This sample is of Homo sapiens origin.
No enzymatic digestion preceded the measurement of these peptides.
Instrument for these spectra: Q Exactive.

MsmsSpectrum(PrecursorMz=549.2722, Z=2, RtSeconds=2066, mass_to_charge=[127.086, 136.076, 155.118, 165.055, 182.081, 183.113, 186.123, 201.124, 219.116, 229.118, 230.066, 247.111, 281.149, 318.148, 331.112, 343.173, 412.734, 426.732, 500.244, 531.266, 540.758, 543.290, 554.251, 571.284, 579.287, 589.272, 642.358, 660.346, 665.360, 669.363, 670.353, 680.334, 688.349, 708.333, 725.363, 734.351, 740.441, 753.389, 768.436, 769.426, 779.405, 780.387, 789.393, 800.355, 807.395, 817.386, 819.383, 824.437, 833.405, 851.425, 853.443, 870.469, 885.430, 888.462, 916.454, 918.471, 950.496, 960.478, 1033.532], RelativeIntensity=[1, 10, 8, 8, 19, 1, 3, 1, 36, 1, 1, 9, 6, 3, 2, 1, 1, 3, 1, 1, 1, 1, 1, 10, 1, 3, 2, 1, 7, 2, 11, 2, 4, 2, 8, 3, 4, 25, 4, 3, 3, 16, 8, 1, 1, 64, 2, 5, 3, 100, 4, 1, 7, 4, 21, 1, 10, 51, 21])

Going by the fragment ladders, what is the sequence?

Taking the precursor at m/z 549.2722 with its charge of 2+, we get a neutral mass of 1096.530 Da.

y series | from C-terminus | start H2O + H+ (19.018):
y1 182.081: +163.063 = Y
y2 281.149: +99.068 = V
y? 665.360: +384.211 = an open gap
y? 780.387: +115.027 = D
y? 851.425: +71.038 = A
y? 950.496: +99.071 = V
Subtract the last y ion from the whole peptide (MH+): 147.04 = M(+15.99)

Take a proton (1.007) as the start and read the b series from the N-terminus:
b2 247.111: +246.104 = a gap that may be M(+15.99) + V (this step gives no order)
b3 318.148: +71.037 = A
b5 589.272: +271.124 = a gap that may be D + R (this step gives no order)
b6 688.349: +99.077 = V
b7 817.386: +129.037 = E
b8 916.454: +99.068 = V
Delta (MH+ - H2O - last b): 163.07 = Y

b 589.272 plus y 665.360 differs from the neutral mass plus two protons by 156.09 = R

The spectrum is assigned to M[+15.9949]VADRVEVY, calculated mass 1096.522 Da.

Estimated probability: 0.99
Ions assigned:
imm(Y): 136.076
y(1): 182.081
b(2)-CH4SO: 183.113
internal VE-CO: 201.124
a(2): 219.116
internal VE: 229.118
b(2): 247.111
y(2): 281.149
b(3): 318.148
internal ADR: 343.173
internal DRVE: 500.244
precursor-NH3++: 540.758
b(5): 589.272
a(6): 660.346
y(5): 665.360
b(6): 688.349
b(7)-CH4SO: 753.389
y(6): 780.387
a(7): 789.393
b(7)-NH3: 800.355
b(7): 817.386
y(7): 851.425
a(8): 888.462
b(8): 916.454
y(8): 950.496